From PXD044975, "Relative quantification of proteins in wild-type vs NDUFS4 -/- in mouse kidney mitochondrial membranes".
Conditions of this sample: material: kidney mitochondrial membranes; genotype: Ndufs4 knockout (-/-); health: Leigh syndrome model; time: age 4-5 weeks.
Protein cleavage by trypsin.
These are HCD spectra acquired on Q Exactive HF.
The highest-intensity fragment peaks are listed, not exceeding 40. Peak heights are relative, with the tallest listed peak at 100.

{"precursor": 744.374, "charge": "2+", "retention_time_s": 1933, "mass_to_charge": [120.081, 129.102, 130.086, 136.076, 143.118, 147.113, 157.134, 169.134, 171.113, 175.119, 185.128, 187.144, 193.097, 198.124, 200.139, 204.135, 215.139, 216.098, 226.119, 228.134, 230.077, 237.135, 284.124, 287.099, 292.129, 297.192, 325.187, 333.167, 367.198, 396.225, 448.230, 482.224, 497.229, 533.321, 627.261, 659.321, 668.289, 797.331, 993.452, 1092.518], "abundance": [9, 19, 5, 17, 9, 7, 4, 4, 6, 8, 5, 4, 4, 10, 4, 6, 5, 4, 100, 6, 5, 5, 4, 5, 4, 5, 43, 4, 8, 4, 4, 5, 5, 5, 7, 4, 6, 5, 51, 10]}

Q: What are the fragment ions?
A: [(147.11, "y1 +K"), (204.14, "y2 +G"), (367.20, "y3 +Y"), (482.22, "y4 +D"), (668.29, "y6 +GE"), (797.33, "y7 +E"), (993.45, "y9 +PV"), (497.23, "y9++"), (1092.52, "y10 +V"), (659.32, "y12++ +PQ"), (171.11, "b2 +AV"), (396.23, "b4 +PQ"), (129.10, "y1-H2O"), (130.09, "y1-NH3"), (143.12, "a2"), (325.19, "VPQ internal"), (627.26, "PVEGED internal"), (136.08, "imm. Y")]

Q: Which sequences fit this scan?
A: AVPQVPVEGEDYGK (prob. 0.99)

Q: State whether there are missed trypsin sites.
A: No.

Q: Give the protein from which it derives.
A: Apoptosis-inducing factor 1, mitochondrial (Aifm1, Q9Z0X1), residues 548 to 561 (shared; other genes: 1).

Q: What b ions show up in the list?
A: b2 and b4.

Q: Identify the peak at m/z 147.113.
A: Identity of m/z 147.113: y1 - the last residue (K), charge 1+.